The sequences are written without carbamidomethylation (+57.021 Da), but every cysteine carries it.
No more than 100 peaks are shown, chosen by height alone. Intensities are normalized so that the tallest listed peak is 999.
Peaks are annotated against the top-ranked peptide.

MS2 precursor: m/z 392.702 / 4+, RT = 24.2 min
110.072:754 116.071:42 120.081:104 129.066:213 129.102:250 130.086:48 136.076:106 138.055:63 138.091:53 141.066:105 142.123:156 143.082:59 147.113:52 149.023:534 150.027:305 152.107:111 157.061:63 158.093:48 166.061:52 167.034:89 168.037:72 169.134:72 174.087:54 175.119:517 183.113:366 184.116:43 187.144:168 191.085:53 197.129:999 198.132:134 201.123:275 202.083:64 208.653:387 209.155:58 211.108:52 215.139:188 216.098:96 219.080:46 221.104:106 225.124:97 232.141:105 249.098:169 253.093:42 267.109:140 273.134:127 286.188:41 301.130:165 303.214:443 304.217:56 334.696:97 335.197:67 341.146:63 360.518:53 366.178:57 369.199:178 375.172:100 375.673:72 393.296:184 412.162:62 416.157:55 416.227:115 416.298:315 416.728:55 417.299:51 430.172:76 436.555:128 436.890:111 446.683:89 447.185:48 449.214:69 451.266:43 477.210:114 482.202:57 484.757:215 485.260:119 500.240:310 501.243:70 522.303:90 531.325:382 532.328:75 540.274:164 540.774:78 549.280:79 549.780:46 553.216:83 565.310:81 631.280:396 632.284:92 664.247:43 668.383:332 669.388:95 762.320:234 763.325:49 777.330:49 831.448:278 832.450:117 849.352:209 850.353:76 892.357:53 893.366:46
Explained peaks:
m/z 175.119: y1
m/z 303.214: y2
m/z 416.298: y3
m/z 208.653: y3^2+
m/z 531.325: y4
m/z 668.383: y5
m/z 334.696: y5^2+
m/z 831.448: y6
m/z 416.227: y6^2+
m/z 484.757: y7^2+
m/z 549.280: y8^2+
m/z 158.093: y1-NH3
m/z 286.188: y2-NH3
m/z 540.274: y8-H2O^2+
m/z 225.124: b2-H2O
m/z 215.139: a2
m/z 366.178: internal VEH
m/z 412.162: internal EHY-H2O
m/z 416.157: internal YHD
m/z 430.172: internal EHY
m/z 553.216: internal HYHD
m/z 110.072: imm H
m/z 136.076: imm Y
m/z 209.155: y3^2+ iso1
m/z 304.217: y2 iso1
m/z 335.197: y5^2+ iso1
m/z 416.728: y6^2+ iso1
m/z 417.299: y3 iso1
m/z 485.260: y7^2+ iso1
m/z 532.328: y4 iso1
m/z 540.774: y8-H2O^2+ iso1
m/z 549.780: y8^2+ iso1
m/z 669.388: y5 iso1
m/z 832.450: y6 iso1
Candidate: ELEVEHYHDIKR - 0.99
Molecular formula: C69H106N20O22
Intensity explained: 39%

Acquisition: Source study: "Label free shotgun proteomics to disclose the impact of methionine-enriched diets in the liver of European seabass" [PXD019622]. This one is from Dicentrarchus labrax. Recorded for this sample: material: liver; time: 85 days of feeding. The digestion used trypsin. Mass spectrometer: Q Exactive.